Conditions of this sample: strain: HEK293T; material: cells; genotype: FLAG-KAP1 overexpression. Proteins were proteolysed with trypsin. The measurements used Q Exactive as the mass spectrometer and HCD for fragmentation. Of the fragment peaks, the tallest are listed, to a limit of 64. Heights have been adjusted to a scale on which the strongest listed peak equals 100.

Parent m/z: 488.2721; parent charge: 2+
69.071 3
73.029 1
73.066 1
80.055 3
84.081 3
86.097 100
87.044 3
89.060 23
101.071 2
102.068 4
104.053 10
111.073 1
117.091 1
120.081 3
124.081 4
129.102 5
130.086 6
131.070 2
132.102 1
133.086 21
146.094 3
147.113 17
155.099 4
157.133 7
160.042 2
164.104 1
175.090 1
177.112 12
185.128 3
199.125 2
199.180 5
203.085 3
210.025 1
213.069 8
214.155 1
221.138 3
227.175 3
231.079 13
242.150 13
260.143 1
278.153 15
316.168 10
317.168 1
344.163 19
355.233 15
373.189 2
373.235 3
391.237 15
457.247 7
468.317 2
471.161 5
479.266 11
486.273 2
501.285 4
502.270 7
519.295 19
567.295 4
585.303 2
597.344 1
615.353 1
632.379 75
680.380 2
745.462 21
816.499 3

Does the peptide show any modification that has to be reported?
Yes. The peptide carries the following: formylation on the N-terminus.

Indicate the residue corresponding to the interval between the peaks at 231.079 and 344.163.
Observed difference: 113.084. Matching residue: leucine or isoleucine (L/I). Residue mass: 113.084.

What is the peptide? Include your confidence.
[Formyl]-MAILQIMK
Confidence in the match: very likely

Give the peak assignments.
immonium K-NH3: 84.081
immonium L/I: 86.097
immonium Q: 101.071
immonium M: 104.053
y1-H2O+: 129.102
y1-NH3+: 130.086
y1+: 147.113
internal-AI-CO: 157.133
b1+: 160.042
internal-AI: 185.128
internal-IL-CO: 199.180
a2+: 203.085
b2-H2O+: 213.069
internal-LQ-CO: 214.155
internal-IL: 227.175
b2+: 231.079
internal-LQ: 242.150
y2-H2O+: 260.143
y2+: 278.153
a3+: 316.168
b3+: 344.163
internal-ILQ: 355.233
internal-QIM: 373.189
y6++: 373.235
y3+: 391.237
b4+: 457.247
internal-ILQI: 468.317
precursor-H2O++: 479.266
internal-LQIM: 486.273
y4-H2O+: 501.285
y4-NH3+: 502.270
y4+: 519.295
b5-H2O+: 567.295
b5+: 585.303
y5-NH3+: 615.353
y5+: 632.379
b6-H2O+: 680.380
y6+: 745.462
y7+: 816.499